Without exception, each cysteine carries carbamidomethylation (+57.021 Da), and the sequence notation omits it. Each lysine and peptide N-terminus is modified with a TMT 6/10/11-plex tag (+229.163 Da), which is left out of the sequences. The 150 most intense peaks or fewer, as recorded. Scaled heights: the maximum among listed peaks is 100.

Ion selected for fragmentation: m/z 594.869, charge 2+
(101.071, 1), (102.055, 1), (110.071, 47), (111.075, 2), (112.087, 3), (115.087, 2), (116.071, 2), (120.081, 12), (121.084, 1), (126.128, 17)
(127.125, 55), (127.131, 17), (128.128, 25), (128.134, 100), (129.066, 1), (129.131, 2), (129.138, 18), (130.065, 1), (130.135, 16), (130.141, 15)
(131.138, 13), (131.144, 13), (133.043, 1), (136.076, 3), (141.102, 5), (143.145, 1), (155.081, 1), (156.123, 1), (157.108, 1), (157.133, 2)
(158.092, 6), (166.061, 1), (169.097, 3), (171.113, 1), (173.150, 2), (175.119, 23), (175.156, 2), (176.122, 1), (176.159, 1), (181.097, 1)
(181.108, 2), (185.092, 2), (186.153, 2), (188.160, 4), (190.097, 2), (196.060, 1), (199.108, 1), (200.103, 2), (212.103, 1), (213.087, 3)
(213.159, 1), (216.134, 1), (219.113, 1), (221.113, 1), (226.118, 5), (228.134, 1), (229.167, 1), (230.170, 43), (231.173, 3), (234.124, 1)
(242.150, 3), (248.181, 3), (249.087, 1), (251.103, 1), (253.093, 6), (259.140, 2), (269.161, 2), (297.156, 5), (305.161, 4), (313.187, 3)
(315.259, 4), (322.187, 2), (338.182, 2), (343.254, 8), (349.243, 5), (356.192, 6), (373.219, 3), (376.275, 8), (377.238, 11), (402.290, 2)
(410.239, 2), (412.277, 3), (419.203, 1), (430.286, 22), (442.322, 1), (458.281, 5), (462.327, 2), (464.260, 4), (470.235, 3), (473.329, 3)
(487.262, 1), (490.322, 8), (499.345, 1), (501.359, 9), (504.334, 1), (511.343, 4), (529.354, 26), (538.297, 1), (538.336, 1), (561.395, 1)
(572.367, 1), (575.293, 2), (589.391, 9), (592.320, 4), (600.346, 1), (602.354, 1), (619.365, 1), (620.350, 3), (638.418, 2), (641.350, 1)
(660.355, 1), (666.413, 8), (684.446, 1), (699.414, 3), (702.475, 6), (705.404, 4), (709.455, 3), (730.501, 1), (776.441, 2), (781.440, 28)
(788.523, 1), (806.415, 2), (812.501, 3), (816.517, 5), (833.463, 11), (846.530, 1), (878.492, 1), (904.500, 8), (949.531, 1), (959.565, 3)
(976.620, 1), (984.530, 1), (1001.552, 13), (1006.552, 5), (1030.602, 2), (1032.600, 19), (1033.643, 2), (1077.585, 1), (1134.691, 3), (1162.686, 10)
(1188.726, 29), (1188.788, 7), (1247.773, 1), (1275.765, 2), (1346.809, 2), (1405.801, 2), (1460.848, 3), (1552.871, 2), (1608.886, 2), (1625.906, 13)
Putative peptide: FIVLNPTR - almost certain
Elemental formula: C53[13C]4H94N13[15N]O13
Explained intensity: 53%
Bond coverage: 6 of 7
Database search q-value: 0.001
Protein match: Protein PALS2 (PALS2, Q9NZW5)
Protein's organism: Homo sapiens
Interpreted peaks: 175.119 (y1), 373.219 (y3), 487.262 (y4), 600.346 (y5), 699.414 (y6), 812.501 (y7), 377.238 (b1), 490.322 (b2), 589.391 (b3), 702.475 (b4), 816.517 (b5), 157.108 (y1-H2O), 158.092 (y1-NH3), 259.140 (y2-NH3), 356.192 (y3-NH3), 470.235 (y4-NH3), 349.243 (a1), 462.327 (a2), 561.395 (a3), 788.523 (a5), 1188.726 (precursor), 112.087 (imm R-NH3), 120.081 (imm F), 230.170 (whole tag), 126.128 (reporter), 127.125 (reporter), 127.131 (reporter), 128.128 (reporter), 128.134 (reporter), 129.131 (reporter), 129.138 (reporter), 130.135 (reporter), 130.141 (reporter), 131.138 (reporter), 131.144 (reporter), 121.084 (imm F M+1), 176.122 (y1 M+1), 231.173 (whole tag M+1)

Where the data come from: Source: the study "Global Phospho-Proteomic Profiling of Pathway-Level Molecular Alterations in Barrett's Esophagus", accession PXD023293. This one is from Homo sapiens. Recorded for this sample: material: esophageal biopsy; multiplexed: Barrett's esophagus, paired adjacent normal and non-Barrett's control biopsies. The protein sample was treated with trypsin for digestion. The instrument used was Q Exactive HF-X. Where isotope peaks gave a fragment's charge, it was converted to its singly charged m/z.